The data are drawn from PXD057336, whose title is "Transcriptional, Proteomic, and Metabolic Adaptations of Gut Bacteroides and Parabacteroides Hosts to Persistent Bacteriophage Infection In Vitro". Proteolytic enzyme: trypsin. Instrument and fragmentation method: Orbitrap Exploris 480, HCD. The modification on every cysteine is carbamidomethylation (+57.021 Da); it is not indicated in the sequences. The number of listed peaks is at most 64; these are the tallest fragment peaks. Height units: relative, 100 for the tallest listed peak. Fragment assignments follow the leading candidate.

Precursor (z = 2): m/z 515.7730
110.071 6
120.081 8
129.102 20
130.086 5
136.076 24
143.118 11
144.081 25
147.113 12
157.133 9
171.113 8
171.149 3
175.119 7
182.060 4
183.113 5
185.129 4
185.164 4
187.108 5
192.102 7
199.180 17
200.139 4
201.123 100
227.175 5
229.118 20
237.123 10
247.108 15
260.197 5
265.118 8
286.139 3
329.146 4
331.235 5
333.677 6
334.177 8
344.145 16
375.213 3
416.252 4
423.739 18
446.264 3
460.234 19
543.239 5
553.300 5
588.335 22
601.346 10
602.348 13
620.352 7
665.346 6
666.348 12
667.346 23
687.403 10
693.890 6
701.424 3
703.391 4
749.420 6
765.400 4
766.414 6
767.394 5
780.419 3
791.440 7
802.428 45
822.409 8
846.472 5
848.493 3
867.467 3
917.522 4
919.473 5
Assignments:
147.113	y1+
260.197	y2+
331.235	y3+
446.264	y4+
588.335	y6+
687.403	y7+
802.428	y8+
229.118	b2+
344.145	b3+
129.102	y1-H2O+
130.086	y1-NH3+
201.123	a2+
286.139	internal DVA
329.146	internal AADA
Best hit: DIDVAADALK, 0.99
Modified residues: none
Monoisotopic mass: 1029.5342 Da
Mass error: -2.7 ppm
Matched intensity: 40%
Cleavages seen: 7 of 9
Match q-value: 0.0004
From protein: 2-isopropylmalate synthase (leuA, A0A412Y5U1)
Protein positions: 80-89
Organism: Bacteroides intestinalis
Neutral mass: 1029.531 Da